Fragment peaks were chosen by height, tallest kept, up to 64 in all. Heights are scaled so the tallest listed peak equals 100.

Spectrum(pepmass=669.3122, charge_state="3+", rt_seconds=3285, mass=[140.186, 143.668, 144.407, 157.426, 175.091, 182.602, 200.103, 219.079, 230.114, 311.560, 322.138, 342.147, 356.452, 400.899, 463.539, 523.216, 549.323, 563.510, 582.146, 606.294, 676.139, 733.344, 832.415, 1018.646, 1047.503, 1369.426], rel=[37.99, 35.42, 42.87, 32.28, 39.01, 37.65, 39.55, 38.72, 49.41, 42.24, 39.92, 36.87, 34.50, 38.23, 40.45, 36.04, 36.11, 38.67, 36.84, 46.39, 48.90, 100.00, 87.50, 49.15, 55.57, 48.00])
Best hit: AASMAQAEAQSQVQDEVSR (0.60); something unlisted (0.40)
Precursor neutral mass: 2004.915 Da
Labelled peaks: b3 at 230.114, y6 at 733.344, y7 at 832.415, y9 at 1047.503

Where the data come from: Material from Sparus aurata was analysed. Sample details: material: liver; trial: overcrowding; time: 54 days. Enzyme: trypsin. Instrument of acquisition: Q Exactive.